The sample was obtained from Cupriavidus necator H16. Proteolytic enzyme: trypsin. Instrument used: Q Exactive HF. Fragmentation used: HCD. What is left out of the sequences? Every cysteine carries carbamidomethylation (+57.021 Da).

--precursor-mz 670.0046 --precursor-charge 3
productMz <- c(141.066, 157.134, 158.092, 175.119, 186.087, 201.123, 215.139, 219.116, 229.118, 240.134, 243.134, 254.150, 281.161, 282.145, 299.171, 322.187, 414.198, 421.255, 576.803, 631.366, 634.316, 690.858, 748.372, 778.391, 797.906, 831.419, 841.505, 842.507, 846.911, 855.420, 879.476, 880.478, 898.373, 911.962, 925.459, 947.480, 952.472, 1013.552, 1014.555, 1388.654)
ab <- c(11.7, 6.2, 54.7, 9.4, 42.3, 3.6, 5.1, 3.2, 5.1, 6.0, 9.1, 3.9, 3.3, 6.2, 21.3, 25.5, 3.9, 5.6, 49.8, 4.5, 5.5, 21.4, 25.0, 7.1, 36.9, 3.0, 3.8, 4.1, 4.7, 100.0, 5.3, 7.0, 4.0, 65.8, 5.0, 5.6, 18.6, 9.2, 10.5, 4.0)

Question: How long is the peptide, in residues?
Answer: Residues: 17.

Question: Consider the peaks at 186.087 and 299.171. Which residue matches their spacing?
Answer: Difference 113.084, in line with leucine or isoleucine (L/I) (residue mass 113.084).

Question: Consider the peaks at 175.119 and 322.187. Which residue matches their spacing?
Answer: Taking the difference yields 147.068, in agreement with phenylalanine (F), residue mass 147.068.

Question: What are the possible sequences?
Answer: NAIDVDLDARFPVMEFR [0.99]

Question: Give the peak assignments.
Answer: 158.092 a2, 175.119 y1, 186.087 b2, 201.123 internal ID-CO, 229.118 internal ID, 281.161 b3-H2O, 282.145 b3-NH3, 299.171 b3, 322.187 y2, 414.198 b4, 576.803 y9++, 634.316 y10++, 690.858 y11++, 748.372 y12++, 778.391 y6, 797.906 y13++, 846.911 y14-NH3++, 855.420 y14++, 911.962 y15++, 925.459 y7, 947.480 y16++